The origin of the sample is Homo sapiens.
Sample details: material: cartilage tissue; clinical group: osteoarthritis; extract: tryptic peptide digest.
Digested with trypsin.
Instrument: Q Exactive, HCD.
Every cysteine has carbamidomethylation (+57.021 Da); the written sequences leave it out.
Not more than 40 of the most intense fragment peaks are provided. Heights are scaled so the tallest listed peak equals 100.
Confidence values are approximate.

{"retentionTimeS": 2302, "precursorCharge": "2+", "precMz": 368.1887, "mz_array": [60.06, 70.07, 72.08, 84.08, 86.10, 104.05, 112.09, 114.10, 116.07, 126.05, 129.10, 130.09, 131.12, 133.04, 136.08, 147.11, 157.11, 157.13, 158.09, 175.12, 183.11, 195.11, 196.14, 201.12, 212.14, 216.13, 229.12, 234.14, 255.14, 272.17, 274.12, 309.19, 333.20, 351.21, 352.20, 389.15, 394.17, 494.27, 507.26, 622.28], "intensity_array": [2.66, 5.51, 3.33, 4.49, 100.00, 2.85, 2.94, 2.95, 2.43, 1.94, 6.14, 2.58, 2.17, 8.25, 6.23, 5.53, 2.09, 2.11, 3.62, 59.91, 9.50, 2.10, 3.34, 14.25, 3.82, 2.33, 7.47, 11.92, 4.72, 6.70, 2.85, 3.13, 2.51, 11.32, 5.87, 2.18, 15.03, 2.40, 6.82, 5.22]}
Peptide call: EGMALSK - very likely, 85%
Chemical formula: C30H54N8O11S | Precursor mass error: -0.6 ppm | Matched intensity: 43% | Protein match: Olfactory receptor 6C65 (OR6C65, A6NJZ3) | Species: Homo sapiens | Observed mass: 734.363 Da | Residues the ladder does not order: E1-A4
Ions assigned: 84.08 = Imm-K-NH3, 86.10 = Imm-L/I, 104.05 = Imm-M, 129.10 = y1-H2O, 130.09 = y1-NH3, 147.11 = y1, 201.12 = y4-NH3^2+, 216.13 = y2-H2O, 234.14 = y2, 389.15 = b4